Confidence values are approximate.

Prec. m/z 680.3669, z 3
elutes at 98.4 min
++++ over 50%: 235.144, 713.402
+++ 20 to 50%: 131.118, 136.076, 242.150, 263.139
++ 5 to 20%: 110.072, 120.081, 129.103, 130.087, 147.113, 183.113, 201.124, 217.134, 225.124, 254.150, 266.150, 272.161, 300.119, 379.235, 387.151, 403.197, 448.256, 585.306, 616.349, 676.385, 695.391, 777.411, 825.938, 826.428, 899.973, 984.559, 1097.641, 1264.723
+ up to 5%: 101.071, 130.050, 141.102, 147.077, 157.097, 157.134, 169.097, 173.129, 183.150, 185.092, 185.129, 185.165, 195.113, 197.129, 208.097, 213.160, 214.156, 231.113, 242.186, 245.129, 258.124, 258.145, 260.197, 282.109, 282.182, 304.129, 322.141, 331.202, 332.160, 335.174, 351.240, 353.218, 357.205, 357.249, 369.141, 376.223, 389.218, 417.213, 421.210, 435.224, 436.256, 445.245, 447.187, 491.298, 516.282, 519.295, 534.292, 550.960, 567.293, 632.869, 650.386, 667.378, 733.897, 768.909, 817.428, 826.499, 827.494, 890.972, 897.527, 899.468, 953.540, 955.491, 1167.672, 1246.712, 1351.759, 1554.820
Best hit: LQFPSDSPTLTRTFSTLK (99%)
Monoisotopic mass: 2038.0735 Da; From protein: Tubulin-specific chaperone E (Tbce, Q8CIV8); Residues: 191-208; Precursor neutral mass: 2038.079 Da
Interpreted peaks:
242.150  b2
147.113  y1
120.081  imm. F
225.124  b2-NH3
129.103  y1-H2O
825.938  y15 2+
676.385  y12 2+
1264.723  y11
130.087  y1-NH3
300.119  internal PSD
899.973  y16 2+ M+1
777.411  y14 2+
387.151  internal PSDS
899.468  y16 2+
1351.759  y12
260.197  y2
389.218  b3
214.156  a2
632.869  y11 2+
550.960  y15 3+
101.071  imm. Q
282.109  internal PSD-H2O
733.897  y13 2+
953.540  y8
817.428  y15-NH3 2+
1167.672  y10
332.160  internal FPS
1246.712  y11-H2O
667.378  y12-H2O 2+
242.186  y2-H2O
447.187  internal FPSD
Likely also present: YVISAIPPALGMK (2+, m/z 680.39): b2 263.139, y3 335.174, b3 376.223, y4 448.256, y5 519.295, b5 534.292, y6 616.349, y7 713.402, y9 897.527, y10 984.559, y11 1097.641

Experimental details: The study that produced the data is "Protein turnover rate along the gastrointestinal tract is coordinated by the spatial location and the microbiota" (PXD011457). organism=Mus musculus. Experimental condition: fraction: SAX fraction pH 11. Peptides were generated by digestion with trypsin. The data were collected using HCD fragmentation.